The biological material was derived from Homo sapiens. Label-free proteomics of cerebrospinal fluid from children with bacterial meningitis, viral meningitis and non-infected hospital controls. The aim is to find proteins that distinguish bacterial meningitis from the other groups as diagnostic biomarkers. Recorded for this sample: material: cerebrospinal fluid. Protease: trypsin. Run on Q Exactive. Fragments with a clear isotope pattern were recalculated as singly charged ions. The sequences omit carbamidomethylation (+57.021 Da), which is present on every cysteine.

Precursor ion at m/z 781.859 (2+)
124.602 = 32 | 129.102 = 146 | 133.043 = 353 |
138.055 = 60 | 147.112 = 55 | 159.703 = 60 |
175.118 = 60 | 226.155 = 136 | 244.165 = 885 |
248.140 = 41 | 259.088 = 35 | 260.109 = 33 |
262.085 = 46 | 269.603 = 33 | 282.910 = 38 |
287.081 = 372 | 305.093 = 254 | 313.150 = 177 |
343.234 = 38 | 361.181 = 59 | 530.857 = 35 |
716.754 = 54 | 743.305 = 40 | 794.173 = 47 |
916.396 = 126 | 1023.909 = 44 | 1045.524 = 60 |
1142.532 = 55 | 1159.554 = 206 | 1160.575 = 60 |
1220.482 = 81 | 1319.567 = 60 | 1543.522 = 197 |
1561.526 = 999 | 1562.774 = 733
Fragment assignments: 147.11 -> y1 +K; 244.17 -> y2 +P; 343.23 -> y3 +V; 1045.52 -> y9; 1159.55 -> y10 +N; 305.09 -> b3 +GSC; 1220.48 -> b11; 1319.57 -> b12 +V; 129.10 -> y1-H2O; 226.16 -> y2-H2O; 1142.53 -> y10-NH3; 287.08 -> b3-H2O; 133.04 -> C(cam) immonium
Interpretation: GSCVNNSEEKDVPK (confidence 0.90)
Mods: only the fixed ones; Calculated mass: 1561.7042 Da; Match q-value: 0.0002; Protein match: Ephrin type-A receptor 4 (EPHA4, P54764); Location: 231-244; Taxon: Homo sapiens; Neutral mass: 1561.703 Da; Order not fixed by the main ion series: G1-C3, N6-D11